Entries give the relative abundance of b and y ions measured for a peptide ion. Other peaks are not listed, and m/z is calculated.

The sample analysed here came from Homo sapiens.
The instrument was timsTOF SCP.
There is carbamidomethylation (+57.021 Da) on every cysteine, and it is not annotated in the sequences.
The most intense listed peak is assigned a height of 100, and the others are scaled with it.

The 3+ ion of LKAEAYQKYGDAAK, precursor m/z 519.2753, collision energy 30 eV
218.150 50 y2
257.155 51 b5^2
289.187 45 y3
402.716 6 b7^2
404.214 50 y4
440.730 59 y8^2
442.266 40 b4
461.235 100 y5
513.303 33 b5
522.261 58 y9^2
557.780 37 y10^2
576.806 6 b10^2
622.301 35 y11^2
624.299 23 y6
657.820 56 y12^2
676.366 35 b6
721.867 43 y13^2
752.394 37 y7
804.425 33 b7
880.452 14 y8
1043.516 15 y9

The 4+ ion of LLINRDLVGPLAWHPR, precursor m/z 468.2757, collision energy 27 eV
227.175 46 b2
272.172 20 y2
363.219 100 b6^2
390.219 93 y6^2
409.231 82 y3
419.761 70 b7^2
467.256 75 y8^2
469.295 30 b8^2
516.791 91 y9^2
595.310 63 y4
666.347 65 y5
725.430 81 b6
765.918 65 y13^2
779.431 32 y6
876.484 11 y7
994.604 49 b9

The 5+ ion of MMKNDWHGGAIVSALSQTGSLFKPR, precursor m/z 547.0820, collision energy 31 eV
263.088 72 b2
272.172 42 y2
400.267 49 y3
453.264 100 y8^2
500.710 38 b8^2
505.226 63 b4
517.293 82 y9^2
529.221 46 b9^2
547.335 52 y4
560.809 77 y10^2
564.739 94 b10^2
617.351 65 y11^2
621.281 57 b11^2
660.419 66 y5
747.451 46 y6
804.473 47 y7
905.520 31 y8
1241.555 78 b11

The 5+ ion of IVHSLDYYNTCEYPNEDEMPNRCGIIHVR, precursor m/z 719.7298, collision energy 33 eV
350.219 37 b3
411.246 36 y3
414.716 18 b7^2
437.251 24 b4
496.248 16 b8^2
505.787 32 y8^2
524.330 26 y4
550.335 10 b5
553.269 9 b9^2
562.809 18 y9^2
603.793 33 b10^2
611.335 59 y10^2
637.414 15 y5
665.362 100 b6
676.856 40 y11^2
683.808 12 b11^2
694.436 18 y6
741.377 35 y12^2
748.330 16 b12^2
798.890 74 y13^2
828.425 64 b7
854.466 14 y7
863.412 39 y14^2
920.433 29 y15^2
968.959 77 y16^2
991.488 32 b8
1050.491 31 y17^2
1105.531 18 b9
1115.012 18 y18^2
1195.028 11 y19^2
1206.579 3 b10

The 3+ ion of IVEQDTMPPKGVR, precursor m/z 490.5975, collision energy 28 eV
213.160 39 b2
327.208 55 y6^2
331.209 31 y3
443.252 26 y8^2
459.304 36 y4
500.766 22 y9^2
556.357 16 y5
564.795 45 y10^2
629.316 37 y11^2
653.409 100 y6
678.851 31 y12^2
784.450 4 y7
885.497 17 y8
1000.524 24 y9

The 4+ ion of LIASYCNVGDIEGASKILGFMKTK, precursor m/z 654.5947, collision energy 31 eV
298.213 14 b3
507.296 35 y4
533.328 29 y9^2
640.873 69 y12^2
705.395 42 y13^2
708.339 43 b6
711.386 17 y6
761.937 100 y14^2
819.450 28 y15^2
822.381 47 b7
824.470 30 y7
847.961 50 y16^2
937.554 15 y8
1034.532 46 y19^2
1093.498 19 b10

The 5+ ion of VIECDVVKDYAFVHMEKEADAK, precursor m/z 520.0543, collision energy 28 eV
218.150 43 y2
342.202 61 b3
404.214 76 y4
461.221 45 y8^2
529.750 86 y9^2
529.763 62 b9^2
533.257 56 y5
579.285 61 y10^2
661.352 38 y6
688.337 100 y12^2
716.328 27 b6
720.347 65 b12^2
815.397 76 b7
921.435 31 y8

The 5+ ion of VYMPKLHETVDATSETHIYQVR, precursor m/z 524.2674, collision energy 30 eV
402.246 51 y3
435.239 77 b7^2
550.284 47 b9^2
565.309 100 y4
566.791 74 y9^2
617.315 56 y10^2
678.393 80 y5
810.405 64 y14^2
815.452 24 y6
916.500 11 y7

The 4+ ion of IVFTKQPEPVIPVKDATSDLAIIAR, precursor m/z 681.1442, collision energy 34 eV
213.160 54 b2
246.156 27 y2
359.218 100 b6^2
359.240 70 y3
360.228 11 b3
472.324 84 y4
543.361 78 y5
573.312 48 y11^2
589.371 67 b5
626.869 84 b11^2
637.359 66 y12^2
656.445 64 y6
675.395 24 b12^2
686.893 92 y13^2
717.429 49 b6
735.420 62 y14^2
771.472 90 y7
791.962 64 y15^2
814.482 10 b7
841.496 76 y16^2
846.490 80 b15^2
858.504 34 y8
882.009 58 b16^2
890.022 99 y17^2
943.525 49 b8
1030.589 23 y10
1033.562 43 b19^2
1145.616 76 y11